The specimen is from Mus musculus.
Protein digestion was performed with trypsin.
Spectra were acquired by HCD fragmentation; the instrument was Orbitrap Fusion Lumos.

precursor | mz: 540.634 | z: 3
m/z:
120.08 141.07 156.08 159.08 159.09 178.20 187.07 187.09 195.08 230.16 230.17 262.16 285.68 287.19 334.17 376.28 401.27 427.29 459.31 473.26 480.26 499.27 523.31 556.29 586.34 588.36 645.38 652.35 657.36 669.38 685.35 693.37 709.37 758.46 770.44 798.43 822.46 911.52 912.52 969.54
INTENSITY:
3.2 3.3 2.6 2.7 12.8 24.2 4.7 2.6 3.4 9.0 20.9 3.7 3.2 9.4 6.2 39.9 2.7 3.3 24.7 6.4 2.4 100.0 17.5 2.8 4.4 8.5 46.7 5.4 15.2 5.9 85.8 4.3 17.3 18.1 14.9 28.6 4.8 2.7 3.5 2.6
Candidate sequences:
1. (tmt)-GPDWILGEM(ox)K(tmt) (0.99)
Elemental formula: C68[13C]8H120N14[15N]2O20S
Calculated monoisotopic mass: 1618.8795 Da
Explained intensity: 85%
Taxon: Mus musculus
Observed mass: 1618.880 Da
Stretches of unproven order: P2-D3
Fragment ions:
376.28: y1
523.31: y2
262.16: y2^2
652.35: y3
709.37: y4
822.46: y5
287.19: b1
499.27: b3
685.35: b4
798.43: b5
911.52: b6
459.31: y2-64
230.16: y2-64^2
588.36: y3-64
645.38: y4-64
758.46: y5-64
657.36: a4
770.44: a5
159.08: GE-28 internal
187.07: GE internal
159.09: imm(W)
230.17: intact tag
Probable co-eluting peptide: (tmt)-DGALTQLNVAFSR (3+), giving b3 473.26, y4 480.26, b4 586.34, y6 693.37